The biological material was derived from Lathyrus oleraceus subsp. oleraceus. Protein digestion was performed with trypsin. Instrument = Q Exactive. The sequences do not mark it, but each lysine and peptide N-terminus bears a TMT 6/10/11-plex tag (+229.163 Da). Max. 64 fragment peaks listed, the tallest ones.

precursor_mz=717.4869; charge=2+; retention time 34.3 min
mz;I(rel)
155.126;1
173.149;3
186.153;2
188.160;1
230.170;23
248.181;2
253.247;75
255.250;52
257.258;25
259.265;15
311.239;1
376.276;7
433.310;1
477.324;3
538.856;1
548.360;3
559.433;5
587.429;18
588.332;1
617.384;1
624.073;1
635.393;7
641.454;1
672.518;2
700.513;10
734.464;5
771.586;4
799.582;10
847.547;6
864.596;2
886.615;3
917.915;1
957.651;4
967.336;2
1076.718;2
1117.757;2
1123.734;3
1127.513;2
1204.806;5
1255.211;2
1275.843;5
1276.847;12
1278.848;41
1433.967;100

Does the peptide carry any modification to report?
No, there is none to report.

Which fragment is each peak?
376.276 = y1 | 477.324 = y2 | 548.360 = y3 | 635.393 = y4 | 734.464 = y5 | 847.547 = y6 | 587.429 = b1 | 700.513 = b2 | 799.582 = b3 | 886.615 = b4 | 957.651 = b5 | 617.384 = y4-H2O | 559.433 = a1 | 672.518 = a2 | 771.586 = a3 | 1433.967 = p | 230.170 = whole tag

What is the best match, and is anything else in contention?
* KLVSATK, 99%

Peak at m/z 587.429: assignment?
m/z 587.429 represents b1, namely the first residue (K), charge 1+.

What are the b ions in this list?
b1, b2, b3, b4 and b5.

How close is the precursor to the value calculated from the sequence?
The mass error is +0.5 ppm, as the calculated m/z is 717.4866.